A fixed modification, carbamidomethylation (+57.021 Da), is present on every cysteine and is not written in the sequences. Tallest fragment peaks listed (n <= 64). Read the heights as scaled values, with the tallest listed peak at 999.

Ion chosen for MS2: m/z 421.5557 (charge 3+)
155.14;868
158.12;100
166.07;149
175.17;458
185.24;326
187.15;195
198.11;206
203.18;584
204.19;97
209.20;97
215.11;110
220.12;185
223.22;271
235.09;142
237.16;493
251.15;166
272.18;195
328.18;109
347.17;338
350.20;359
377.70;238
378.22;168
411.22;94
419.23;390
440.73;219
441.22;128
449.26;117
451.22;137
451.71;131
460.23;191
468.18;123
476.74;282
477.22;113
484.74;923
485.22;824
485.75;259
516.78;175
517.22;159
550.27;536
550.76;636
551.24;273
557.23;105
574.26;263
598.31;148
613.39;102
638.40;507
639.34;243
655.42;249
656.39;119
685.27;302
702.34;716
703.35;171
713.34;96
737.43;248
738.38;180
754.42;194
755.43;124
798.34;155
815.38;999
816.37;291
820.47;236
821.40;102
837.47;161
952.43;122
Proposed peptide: VMMM[Oxidation]VGGLRPR 65% or VMM[Oxidation]MVGGLRPR 30%
The fragments leave the site open.
Protein match: Nitrogenase protein alpha chain (nifD, O84929)
Protein positions: 353-363
Protein's organism: Trichodesmium erythraeum
Ion assignments (top candidate): 158.12 y1-NH3, 175.17 y1, 203.18 a2, 272.18 y2, 328.18 y6++, 377.70 y7++, 411.22 y3-NH3, 451.22 y8++, 516.78 y9++, 598.31 y5, 655.42 y6, 656.39 y6 M+1, 754.42 y7, 755.43 y7 M+1

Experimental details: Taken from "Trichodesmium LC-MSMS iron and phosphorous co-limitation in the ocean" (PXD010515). Origin (species): Trichodesmium erythraeum IMS101. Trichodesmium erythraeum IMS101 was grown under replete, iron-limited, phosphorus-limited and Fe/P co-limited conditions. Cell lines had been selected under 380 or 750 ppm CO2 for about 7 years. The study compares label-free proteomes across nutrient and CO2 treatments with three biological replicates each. Sample details: strain: IMS101. Cleaved with trypsin. Source instrument: Orbitrap Fusion. Fragment tolerance: 0.5 m/z.